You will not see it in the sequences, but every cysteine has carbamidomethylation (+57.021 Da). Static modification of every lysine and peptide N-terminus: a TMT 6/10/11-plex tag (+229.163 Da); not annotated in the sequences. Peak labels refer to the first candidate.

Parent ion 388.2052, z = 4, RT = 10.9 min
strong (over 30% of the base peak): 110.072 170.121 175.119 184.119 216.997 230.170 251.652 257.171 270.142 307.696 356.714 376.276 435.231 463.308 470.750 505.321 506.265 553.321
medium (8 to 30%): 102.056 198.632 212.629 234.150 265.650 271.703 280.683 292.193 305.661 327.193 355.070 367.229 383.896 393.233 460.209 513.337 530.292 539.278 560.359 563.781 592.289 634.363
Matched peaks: 110.072: imm(H), 184.119: b(1)^2, 212.629: b(2)^2, 230.170: whole tag, 270.142: b(3)^2, 280.683: y(3)^2, 305.661: b(4)^2, 367.229: b(1), 376.276: y(1), 435.231: y(6)^2, 460.209: b(7)^2, 463.308: y(2), 470.750: y(7)^2, 506.265: y(8)^2, 539.278: b(3), 560.359: y(3), 563.781: y(9)^2, 592.289: y(10)^2
Rank 1: HGDAASEAPSK with a sodium ion in place of a proton (+21.982 Da); the site is not settled [good]
Protein: Chromogranin-A (Chga, P10354)
Residues: 132-142

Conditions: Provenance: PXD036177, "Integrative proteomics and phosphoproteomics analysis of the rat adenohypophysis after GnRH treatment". The sample under study is from Rattus norvegicus. The sample: material: adenohypophysis; multiplexed conditions: negative control and GnRH (gonadorelin) treated. The enzyme used for digestion was trypsin. Acquisition details: instrument Q Exactive HF, fragmentation HCD.